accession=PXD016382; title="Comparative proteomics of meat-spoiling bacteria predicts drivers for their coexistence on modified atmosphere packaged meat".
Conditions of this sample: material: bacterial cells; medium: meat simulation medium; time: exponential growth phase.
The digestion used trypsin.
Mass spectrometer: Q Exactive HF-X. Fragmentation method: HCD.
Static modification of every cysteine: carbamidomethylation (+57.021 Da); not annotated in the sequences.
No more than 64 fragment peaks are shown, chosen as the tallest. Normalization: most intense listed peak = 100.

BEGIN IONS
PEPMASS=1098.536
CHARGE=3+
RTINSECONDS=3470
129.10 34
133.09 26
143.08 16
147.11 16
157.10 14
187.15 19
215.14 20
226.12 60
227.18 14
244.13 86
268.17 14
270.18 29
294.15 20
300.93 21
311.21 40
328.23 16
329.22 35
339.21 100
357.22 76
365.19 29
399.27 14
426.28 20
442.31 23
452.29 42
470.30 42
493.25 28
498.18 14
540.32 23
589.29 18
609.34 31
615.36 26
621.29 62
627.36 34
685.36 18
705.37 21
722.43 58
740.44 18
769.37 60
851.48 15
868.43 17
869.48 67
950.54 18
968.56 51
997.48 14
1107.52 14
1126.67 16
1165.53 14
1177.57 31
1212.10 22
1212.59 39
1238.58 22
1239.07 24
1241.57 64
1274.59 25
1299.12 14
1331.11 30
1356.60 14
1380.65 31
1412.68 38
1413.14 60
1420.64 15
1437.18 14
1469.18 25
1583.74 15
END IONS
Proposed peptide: AATILYNAFDTIKEQSGNDPM[Oxidation]EVFEQAM[Oxidation]K, 99%
Mods: oxidation on M21 and oxidation on M28
Molecular formula: C143H221N35O50S2
Monoisotopic mass: 3292.5268 Da
Intensity explained: 57%
Source protein: Small ribosomal subunit protein uS7 (rpsG, A0AAW9K409)
Location: 39-67
Organism: Carnobacterium maltaromaticum
Precursor neutral mass: 3292.586 Da
Annotated peaks:
y1	147.11
y2	294.15
y3	365.19
y4	493.25
y6	769.37
y7	868.43
y8	997.48
y10	1241.57
y10(2+)	621.29
y11	1356.60
y19(2+)	1107.52
y23(2+)	1331.11
y25(2+)	1469.18
b2	143.08
b3	244.13
b4	357.22
b5	470.30
y1-H2O	129.10
y6-CH4SO	705.37
y10-CH4SO	1177.57
y10-CH4SO(2+)	589.29
y25-CH4SO(2+)	1437.18
b3-H2O	226.12
b4-H2O	339.21
b5-H2O	452.29
b6-H2O	615.36
a4	329.22
a5	442.31
int. TI-CO	187.15
int. TI	215.14
int. IL	227.18
int. TIL	328.23
int. ATIL	399.27